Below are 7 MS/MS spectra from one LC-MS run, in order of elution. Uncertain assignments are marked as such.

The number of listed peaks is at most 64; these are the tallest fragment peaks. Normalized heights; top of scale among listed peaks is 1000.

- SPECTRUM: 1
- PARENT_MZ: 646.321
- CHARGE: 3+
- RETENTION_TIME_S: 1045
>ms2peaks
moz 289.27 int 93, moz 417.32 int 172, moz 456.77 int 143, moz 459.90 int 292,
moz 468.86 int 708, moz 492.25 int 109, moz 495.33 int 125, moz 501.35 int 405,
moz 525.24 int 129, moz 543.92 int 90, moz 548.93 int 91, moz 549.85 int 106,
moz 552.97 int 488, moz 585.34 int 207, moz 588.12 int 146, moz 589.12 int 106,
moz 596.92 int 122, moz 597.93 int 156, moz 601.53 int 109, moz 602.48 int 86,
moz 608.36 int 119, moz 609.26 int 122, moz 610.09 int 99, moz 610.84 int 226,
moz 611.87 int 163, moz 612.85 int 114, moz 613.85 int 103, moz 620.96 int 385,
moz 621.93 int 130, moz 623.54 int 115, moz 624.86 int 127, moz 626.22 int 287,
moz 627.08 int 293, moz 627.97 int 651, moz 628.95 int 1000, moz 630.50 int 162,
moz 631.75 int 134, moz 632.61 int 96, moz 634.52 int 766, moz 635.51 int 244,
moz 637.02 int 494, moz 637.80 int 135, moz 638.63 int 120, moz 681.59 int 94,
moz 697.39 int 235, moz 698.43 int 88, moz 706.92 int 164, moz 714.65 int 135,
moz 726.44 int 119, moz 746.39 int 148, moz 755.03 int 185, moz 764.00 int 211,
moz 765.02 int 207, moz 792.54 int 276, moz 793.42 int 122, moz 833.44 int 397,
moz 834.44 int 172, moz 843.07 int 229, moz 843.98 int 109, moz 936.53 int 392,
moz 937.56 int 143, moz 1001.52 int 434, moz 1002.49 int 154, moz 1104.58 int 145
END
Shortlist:
1. RGTSSVSASPAPAAATNGTPH, 99%
Molecular formula: C79H129N27O30
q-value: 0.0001
Precursor neutral mass: 1935.941 Da
Explained peaks: y5 = 525.24 | y6 = 626.22 | y7 = 697.39 | y10 = 936.53 | y10++ = 468.86 | y12 = 1104.58 | y12++ = 552.97 | y14++ = 631.75 | b8 = 746.39 | b9 = 833.44 | b9++ = 417.32 | b11 = 1001.52 | b11++ = 501.35 | b12++ = 549.85 | b13++ = 585.34 | b14++ = 620.96 | b16++ = 706.92 | b17++ = 764.00 | b18++ = 792.54 | b19++ = 843.07 | y6-NH3 = 609.26 | b10-H2O++ = 456.77 | b17-H2O++ = 755.03 | y7 13C = 698.43 | b9 13C = 834.44 | y10 13C = 937.56 | b11 13C = 1002.49

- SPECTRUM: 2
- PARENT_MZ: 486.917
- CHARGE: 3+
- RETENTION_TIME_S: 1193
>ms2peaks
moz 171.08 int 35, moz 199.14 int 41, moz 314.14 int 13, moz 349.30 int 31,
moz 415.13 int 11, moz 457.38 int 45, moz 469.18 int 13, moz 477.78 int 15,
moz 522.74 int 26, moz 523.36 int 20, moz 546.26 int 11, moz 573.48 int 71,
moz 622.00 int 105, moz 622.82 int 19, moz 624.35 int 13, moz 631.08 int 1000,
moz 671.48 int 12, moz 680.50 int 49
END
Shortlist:
1. VVDTMTDAPRPTR, 99%
Molecular formula: C60H103N19O21S
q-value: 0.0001
Precursor neutral mass: 1457.729 Da
Explained peaks: y6++ = 349.30 | y9++ = 522.74 | y10++ = 573.48 | y11++ = 631.08 | b2 = 199.14 | b5 = 546.26 | y11-H2O++ = 622.00 | a2 = 171.08

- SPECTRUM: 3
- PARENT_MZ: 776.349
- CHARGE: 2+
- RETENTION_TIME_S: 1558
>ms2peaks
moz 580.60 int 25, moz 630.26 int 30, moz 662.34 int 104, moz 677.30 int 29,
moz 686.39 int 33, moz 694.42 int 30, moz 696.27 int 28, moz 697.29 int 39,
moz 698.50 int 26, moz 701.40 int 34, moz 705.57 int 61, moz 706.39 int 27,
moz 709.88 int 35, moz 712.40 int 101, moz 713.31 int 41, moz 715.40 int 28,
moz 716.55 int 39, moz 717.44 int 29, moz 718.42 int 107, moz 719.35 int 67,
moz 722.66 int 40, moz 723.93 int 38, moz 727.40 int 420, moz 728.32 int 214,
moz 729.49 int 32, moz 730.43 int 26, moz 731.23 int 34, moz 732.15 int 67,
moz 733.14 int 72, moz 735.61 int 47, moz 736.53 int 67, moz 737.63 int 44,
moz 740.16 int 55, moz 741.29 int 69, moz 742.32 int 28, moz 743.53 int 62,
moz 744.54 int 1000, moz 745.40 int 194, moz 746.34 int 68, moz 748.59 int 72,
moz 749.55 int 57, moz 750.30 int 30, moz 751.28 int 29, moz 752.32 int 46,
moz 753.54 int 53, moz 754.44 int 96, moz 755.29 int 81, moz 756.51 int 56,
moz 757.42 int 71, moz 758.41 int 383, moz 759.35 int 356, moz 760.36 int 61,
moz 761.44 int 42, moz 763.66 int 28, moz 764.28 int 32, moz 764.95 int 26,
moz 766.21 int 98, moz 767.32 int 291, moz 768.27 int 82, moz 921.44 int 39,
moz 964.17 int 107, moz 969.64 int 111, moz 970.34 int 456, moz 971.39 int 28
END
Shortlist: no reliable match
Precursor neutral mass: 1550.683 Da

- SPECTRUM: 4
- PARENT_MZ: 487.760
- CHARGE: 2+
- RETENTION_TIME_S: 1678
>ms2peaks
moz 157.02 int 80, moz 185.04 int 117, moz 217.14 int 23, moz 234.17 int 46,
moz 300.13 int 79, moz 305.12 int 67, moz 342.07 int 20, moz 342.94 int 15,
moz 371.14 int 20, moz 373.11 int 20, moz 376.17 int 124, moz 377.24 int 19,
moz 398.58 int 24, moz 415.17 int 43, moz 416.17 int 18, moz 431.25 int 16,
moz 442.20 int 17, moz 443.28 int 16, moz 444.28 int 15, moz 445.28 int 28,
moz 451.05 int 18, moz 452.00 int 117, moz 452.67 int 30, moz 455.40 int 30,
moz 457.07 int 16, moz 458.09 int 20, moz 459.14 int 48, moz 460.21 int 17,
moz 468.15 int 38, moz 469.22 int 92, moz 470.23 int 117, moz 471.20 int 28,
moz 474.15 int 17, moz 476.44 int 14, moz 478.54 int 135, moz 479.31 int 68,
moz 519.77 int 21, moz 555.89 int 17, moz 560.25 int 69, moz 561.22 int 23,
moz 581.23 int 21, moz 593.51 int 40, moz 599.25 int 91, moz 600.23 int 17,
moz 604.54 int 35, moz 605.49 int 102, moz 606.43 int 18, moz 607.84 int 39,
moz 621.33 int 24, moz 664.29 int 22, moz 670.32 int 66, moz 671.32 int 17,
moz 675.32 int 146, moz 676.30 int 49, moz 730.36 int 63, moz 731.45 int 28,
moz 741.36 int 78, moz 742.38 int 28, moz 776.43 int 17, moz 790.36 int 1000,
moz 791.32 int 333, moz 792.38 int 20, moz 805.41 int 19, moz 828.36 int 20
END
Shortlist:
1. ALDDALAASK, 99%
Molecular formula: C41H71N11O16
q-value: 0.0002
Precursor neutral mass: 973.505 Da
Explained peaks: y2 = 234.17 | y3 = 305.12 | y4 = 376.17 | y6 = 560.25 | y7 = 675.32 | y8 = 790.36 | b2 = 185.04 | b3 = 300.13 | b4 = 415.17 | b6 = 599.25 | b7 = 670.32 | b8 = 741.36 | y2-NH3 = 217.14 | b5-H2O = 468.15 | b6-H2O = 581.23 | a2 = 157.02 | parent-H2O++ = 478.54 | y4 13C = 377.24 | y6 13C = 561.22 | b6 13C = 600.23 | b7 13C = 671.32 | y7 13C = 676.30 | b8 13C = 742.38 | y8 13C = 791.32

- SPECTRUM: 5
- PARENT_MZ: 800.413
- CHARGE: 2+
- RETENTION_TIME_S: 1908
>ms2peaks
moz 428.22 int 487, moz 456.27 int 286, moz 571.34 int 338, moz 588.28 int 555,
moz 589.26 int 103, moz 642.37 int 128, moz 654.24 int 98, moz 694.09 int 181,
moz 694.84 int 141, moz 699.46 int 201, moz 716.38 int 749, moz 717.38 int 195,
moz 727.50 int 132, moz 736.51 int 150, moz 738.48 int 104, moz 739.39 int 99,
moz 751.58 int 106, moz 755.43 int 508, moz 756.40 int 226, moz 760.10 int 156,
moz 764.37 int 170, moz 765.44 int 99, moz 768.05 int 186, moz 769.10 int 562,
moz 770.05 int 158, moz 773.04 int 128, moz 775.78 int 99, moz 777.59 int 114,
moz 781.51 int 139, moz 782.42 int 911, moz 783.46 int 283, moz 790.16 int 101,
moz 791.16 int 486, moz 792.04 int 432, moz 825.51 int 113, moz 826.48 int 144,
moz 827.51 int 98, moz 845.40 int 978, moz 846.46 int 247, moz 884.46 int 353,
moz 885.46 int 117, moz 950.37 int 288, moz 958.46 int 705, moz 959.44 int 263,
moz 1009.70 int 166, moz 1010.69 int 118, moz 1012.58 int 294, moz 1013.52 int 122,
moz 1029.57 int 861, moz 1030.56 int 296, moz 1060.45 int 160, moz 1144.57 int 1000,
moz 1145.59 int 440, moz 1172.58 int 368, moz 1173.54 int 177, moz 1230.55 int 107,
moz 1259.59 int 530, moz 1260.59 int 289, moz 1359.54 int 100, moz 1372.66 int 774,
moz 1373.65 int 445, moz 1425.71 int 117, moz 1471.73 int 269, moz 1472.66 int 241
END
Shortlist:
1. KVLDDALEQC[+57.0215]PGVR, 99%
Molecular formula: C67H114N20O23S
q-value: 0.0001
Precursor neutral mass: 1598.811 Da
Explained peaks: y4 = 428.22 | y5 = 588.28 | y6 = 716.38 | y7 = 845.40 | y8 = 958.46 | y9 = 1029.57 | y10 = 1144.57 | y11 = 1259.59 | y12 = 1372.66 | y13 = 1471.73 | y13++ = 736.51 | b4 = 456.27 | b5 = 571.34 | b6 = 642.37 | b7 = 755.43 | b8 = 884.46 | b9 = 1012.58 | b10 = 1172.58 | b13 = 1425.71 | b7-NH3 = 738.48 | parent-H2O++ = 791.16 | y5 13C = 589.26 | y6 13C = 717.38 | b7 13C = 756.40 | y7 13C = 846.46 | b8 13C = 885.46 | y8 13C = 959.44 | b9 13C = 1013.52 | y9 13C = 1030.56 | y10 13C = 1145.59 | b10 13C = 1173.54 | y11 13C = 1260.59 | y12 13C = 1373.65 | y13 13C = 1472.66

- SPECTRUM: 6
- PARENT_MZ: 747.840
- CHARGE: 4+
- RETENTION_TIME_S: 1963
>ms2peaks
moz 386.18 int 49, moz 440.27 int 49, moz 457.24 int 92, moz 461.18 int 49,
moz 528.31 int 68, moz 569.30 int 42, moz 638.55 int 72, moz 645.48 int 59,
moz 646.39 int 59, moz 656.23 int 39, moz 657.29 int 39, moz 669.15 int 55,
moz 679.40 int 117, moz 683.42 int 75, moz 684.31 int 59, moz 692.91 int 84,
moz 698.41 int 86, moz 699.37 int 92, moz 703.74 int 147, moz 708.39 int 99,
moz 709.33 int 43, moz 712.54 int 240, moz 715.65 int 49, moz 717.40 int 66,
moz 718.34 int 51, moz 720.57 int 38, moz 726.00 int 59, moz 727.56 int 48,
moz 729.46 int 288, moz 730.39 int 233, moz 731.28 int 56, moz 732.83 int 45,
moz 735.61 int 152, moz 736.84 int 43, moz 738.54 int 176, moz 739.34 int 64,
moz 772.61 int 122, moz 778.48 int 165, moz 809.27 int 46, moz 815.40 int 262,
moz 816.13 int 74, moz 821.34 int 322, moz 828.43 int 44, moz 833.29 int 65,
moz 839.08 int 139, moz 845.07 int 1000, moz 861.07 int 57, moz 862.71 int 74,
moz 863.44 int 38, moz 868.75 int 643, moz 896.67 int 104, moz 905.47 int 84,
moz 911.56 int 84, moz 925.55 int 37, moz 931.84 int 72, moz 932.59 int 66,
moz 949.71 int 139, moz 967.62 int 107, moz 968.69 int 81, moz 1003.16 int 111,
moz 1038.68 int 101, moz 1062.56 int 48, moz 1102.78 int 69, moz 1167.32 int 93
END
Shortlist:
1. AADQAAQEQAAAAAAEHQELNAGSDGHAER, 99%
Molecular formula: C119H186N42O49
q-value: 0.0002
Precursor neutral mass: 2987.331 Da
Explained peaks: y5 = 569.30 | y8 = 828.43 | y16++ = 861.07 | y17++ = 896.67 | y19++ = 967.62 | y20++ = 1003.16 | y21++ = 1038.68 | y22++ = 1102.78 | y23++ = 1167.32 | y23+++ = 778.48 | y24+++ = 821.34 | y25+++ = 845.07 | y26+++ = 868.75 | y28+++ = 949.71 | b4 = 386.18 | b5 = 457.24 | b6 = 528.31 | b7 = 656.23 | b5-NH3 = 440.27

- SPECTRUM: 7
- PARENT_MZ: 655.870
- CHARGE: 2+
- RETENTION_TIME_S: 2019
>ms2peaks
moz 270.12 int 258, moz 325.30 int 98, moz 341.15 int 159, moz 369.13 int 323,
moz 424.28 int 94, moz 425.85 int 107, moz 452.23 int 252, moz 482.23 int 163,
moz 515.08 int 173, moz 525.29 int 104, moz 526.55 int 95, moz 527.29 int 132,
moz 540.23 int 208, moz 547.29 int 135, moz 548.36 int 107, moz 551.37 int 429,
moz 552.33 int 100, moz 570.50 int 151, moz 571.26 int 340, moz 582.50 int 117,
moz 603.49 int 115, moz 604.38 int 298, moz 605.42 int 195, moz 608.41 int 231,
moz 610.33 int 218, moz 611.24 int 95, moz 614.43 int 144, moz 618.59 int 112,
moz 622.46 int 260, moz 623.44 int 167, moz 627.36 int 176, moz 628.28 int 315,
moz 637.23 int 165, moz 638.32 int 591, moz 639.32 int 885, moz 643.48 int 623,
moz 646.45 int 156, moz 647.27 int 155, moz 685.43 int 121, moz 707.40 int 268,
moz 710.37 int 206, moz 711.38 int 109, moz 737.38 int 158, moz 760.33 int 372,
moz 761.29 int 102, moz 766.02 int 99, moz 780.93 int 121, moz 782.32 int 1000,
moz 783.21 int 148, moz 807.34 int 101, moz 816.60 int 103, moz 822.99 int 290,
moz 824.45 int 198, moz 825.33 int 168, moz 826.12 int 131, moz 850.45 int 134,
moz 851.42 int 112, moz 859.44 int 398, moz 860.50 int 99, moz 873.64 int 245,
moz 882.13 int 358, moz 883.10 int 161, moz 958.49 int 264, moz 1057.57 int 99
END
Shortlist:
1. GPVVVVVGPTDSGK, 90%
Molecular formula: C58H99N15O19
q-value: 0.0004
Precursor neutral mass: 1309.725 Da
Explained peaks: y6 = 604.38 | y8 = 760.33 | y9 = 859.44 | y10 = 958.49 | y11 = 1057.57 | y13++ = 627.36 | b5 = 452.23 | b6 = 551.37 | b8 = 707.40 | a5 = 424.28 | b6 13C = 552.33 | y8 13C = 761.29 | y9 13C = 860.50

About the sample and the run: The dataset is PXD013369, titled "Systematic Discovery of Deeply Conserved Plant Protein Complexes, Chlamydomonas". The sample was sourced from Chlamydomonas reinhardtii. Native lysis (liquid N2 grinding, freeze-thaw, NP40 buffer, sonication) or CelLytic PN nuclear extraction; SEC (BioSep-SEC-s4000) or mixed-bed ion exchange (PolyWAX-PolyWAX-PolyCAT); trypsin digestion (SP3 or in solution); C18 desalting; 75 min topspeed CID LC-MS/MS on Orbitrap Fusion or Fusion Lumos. Experimental condition: run type: fraction series; material: whole cells; fraction: 50. The protein sample was treated with trypsin for digestion. Spectra were acquired by CID fragmentation. Fragment m/z values are accurate only to about 0.5.